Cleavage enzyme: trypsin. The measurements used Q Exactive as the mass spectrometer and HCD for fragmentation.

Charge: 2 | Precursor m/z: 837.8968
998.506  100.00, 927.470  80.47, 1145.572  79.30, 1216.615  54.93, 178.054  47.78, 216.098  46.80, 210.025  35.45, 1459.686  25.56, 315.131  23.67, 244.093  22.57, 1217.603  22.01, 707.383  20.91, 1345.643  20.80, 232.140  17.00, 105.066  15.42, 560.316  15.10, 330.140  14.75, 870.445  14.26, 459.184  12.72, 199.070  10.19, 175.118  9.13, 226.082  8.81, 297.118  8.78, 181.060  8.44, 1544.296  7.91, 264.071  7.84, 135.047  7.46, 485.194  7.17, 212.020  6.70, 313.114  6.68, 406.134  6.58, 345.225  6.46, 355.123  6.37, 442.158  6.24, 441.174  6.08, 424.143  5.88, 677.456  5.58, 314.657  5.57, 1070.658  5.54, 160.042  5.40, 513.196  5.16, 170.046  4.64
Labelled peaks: 175.118 = y1+; 199.070 = b2-NH3+; 216.098 = b2+; 226.082 = NE-H2O internal; 232.140 = y2+; 244.093 = NE internal; 297.118 = NEA-H2O internal; 313.114 = b3-NH3+; 315.131 = NEA internal; 330.140 = b3+; 345.225 = y3+; 441.174 = b4-H2O+; 442.158 = b4-NH3+; 459.184 = b4+; 513.196 = b5-NH3+; 560.316 = y5+; 707.383 = y6+; 870.445 = y7+; 927.470 = y8+; 998.506 = y9+; 1145.572 = y10+; 1216.615 = y11+; 1345.643 = y12+; 1459.686 = y13+
Potential peptides: {"SQNEAFAGYFSQIGR": "99%"}
PTMs: none; Molecular formula: C74H107N21O24; Monoisotopic mass: 1673.7798 Da; Bonds covered: 12 of 14; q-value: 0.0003